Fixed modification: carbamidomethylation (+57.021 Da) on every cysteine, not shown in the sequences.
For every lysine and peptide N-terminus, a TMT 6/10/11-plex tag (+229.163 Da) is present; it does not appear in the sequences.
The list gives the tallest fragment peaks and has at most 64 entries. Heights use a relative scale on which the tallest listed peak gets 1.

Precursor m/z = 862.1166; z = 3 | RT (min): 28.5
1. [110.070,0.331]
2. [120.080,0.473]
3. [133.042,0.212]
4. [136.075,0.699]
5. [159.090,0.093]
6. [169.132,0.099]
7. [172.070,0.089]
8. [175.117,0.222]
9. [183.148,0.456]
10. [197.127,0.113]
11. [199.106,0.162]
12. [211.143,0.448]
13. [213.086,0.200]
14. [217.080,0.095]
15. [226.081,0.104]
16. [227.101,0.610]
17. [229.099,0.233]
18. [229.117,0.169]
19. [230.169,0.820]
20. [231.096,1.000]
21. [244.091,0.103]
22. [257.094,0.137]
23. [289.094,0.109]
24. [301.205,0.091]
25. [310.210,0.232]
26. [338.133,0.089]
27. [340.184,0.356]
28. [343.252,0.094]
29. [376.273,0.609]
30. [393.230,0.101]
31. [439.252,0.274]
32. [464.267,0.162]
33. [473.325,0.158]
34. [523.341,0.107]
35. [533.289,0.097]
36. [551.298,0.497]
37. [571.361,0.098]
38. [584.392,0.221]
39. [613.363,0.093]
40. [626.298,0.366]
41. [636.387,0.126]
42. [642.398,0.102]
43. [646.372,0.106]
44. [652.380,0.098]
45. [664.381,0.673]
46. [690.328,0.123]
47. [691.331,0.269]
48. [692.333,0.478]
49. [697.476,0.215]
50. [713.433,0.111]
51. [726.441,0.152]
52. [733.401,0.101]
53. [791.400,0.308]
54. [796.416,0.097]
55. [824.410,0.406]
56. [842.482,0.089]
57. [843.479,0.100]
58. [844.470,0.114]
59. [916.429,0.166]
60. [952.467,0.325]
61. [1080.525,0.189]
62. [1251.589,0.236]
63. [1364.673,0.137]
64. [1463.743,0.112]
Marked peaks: 231.096 = y2, 393.230 = b1, 464.267 = b2, 551.298 = b3, 664.381 = b4, 824.410 = b5, 952.467 = b6, 1080.525 = b7, 1251.589 = b9, 1364.673 = b10, 1463.743 = b11, 213.086 = y2-H2O, 439.252 = y4-H2O, 533.289 = b3-H2O, 646.372 = b4-H2O, 636.387 = a4, 796.416 = a5, 310.210 = int(IVP), 340.184 = int(PEI), 133.042 = imm(C(cam)), 136.075 = imm(Y), 230.169 = cleaved tag
Best match: YASICQQNGIVPIVEPEILPD
Estimated confidence: 99%
Mods: only the fixed ones
Elemental formula: C113[13C]4H187N26[15N]O36S
Precursor mass error: -6.9 ppm
Explained intensity: 46%
Neutral mass: 2583.328 Da
Order taken from the database: N8-G9, P12-L19, P20-D21

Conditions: Protease: trypsin. Fragmentation used: HCD.